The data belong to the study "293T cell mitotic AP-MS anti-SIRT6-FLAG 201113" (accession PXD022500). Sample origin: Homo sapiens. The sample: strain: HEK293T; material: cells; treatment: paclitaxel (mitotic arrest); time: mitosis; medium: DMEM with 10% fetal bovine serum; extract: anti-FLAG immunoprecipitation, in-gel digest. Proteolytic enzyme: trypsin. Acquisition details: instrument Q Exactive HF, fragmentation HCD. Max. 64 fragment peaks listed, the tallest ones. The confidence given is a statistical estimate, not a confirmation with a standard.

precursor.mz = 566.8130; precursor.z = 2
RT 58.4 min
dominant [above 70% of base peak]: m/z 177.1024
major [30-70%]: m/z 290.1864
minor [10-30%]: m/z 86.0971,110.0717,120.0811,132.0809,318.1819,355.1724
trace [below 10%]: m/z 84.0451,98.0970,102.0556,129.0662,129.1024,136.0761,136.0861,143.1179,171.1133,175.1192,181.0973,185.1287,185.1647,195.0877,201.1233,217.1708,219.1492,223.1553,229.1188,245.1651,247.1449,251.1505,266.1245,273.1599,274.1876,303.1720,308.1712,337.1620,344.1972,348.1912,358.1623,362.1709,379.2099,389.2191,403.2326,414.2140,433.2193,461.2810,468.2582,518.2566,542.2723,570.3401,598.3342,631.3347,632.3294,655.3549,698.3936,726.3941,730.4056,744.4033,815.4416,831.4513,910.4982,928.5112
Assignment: [Carbamidomethyl]-FLALYLHGAA
Conf.: 70%
Interpreted peaks:
a1: 177.1024
a2: 290.1864
y4: 355.1724
Imm-H: 110.0717
Imm-L/I: 86.0971
Imm-F: 120.0811
b2: 318.1819
int. ALY: 348.1912
y8: 815.4416
int. HG: 195.0877
Imm-Y: 136.0761
b3: 389.2191
y5: 468.2582
int. LH: 251.1505
int. HGA: 266.1245
int. YLH: 414.2140
y7: 744.4033
int. LA: 185.1287
y4-H2O: 337.1620
int. LHGA: 379.2099
int. LH-CO: 223.1553
int. LHG: 308.1712
int. GA: 129.0662